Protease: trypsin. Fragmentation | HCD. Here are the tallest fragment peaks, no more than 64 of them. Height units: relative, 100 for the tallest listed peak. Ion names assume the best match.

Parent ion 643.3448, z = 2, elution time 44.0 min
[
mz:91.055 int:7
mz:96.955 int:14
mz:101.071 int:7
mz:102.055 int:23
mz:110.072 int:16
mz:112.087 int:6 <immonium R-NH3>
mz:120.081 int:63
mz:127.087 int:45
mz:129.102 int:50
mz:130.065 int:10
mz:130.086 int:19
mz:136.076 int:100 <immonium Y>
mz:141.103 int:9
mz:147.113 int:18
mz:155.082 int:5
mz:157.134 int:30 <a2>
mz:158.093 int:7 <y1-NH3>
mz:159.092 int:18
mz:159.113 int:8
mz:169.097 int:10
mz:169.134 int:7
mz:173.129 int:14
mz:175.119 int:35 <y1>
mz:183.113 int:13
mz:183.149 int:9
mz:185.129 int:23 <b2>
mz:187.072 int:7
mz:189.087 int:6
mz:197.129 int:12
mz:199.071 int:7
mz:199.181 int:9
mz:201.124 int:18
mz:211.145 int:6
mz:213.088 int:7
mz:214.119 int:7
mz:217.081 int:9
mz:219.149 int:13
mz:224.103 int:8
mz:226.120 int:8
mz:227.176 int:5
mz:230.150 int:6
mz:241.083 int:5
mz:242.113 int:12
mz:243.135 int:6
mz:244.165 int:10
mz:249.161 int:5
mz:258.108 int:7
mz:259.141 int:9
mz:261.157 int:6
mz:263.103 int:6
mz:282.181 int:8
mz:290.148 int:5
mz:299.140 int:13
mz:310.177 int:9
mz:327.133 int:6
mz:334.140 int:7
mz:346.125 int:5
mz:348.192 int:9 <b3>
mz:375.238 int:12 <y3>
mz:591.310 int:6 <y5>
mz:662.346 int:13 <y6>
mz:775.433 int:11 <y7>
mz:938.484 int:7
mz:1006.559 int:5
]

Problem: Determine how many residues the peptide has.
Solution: The peptide has 11 residues.

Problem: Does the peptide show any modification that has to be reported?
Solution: Nope.

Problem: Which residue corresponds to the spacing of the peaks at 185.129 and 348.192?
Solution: Peak-to-peak difference 163.063; matches tyrosine (Y), residue mass 163.063.

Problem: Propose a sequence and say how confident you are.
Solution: AIYYLATDSLR (99%)